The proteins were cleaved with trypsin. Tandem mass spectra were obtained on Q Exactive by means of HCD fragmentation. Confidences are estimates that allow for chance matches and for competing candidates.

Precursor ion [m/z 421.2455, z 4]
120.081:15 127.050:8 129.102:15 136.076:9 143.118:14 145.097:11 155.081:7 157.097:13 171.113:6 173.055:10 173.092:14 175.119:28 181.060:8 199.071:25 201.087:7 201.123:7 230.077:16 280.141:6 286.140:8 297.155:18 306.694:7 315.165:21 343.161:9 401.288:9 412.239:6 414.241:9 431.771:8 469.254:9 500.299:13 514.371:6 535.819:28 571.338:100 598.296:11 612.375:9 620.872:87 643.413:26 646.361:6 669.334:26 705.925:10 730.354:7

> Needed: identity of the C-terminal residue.
Residue: arginine (R).

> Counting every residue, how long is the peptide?
Number of residues: 16.

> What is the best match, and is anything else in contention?
#1 VGDGLVAAHIIARPHR | near certain

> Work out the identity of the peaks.
mz,ion
571.338,y10^2
620.872,y11^2
535.819,y9^2
175.119,y1
230.077,internal GDG
129.102,a2
143.118,internal GL-CO
157.097,b2
500.299,y8^2
705.925,y13^2
173.055,internal GD
343.161,internal GDGL
286.140,internal DGL
431.771,y7^2
171.113,internal GL
280.141,internal AAH

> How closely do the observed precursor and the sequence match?
Calculation gives m/z 421.2457, hence an error of -0.4 ppm.

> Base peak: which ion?
m/z 571.338, ion y10^2, the last 10 residues (AAHIIARPHR), charge 2+.

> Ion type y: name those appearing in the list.
y1, y7, y8, y9, y10, y11 and y13.

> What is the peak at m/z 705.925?
m/z 705.925: y13^2, the last 13 residues (GLVAAHIIARPHR), charge 2+.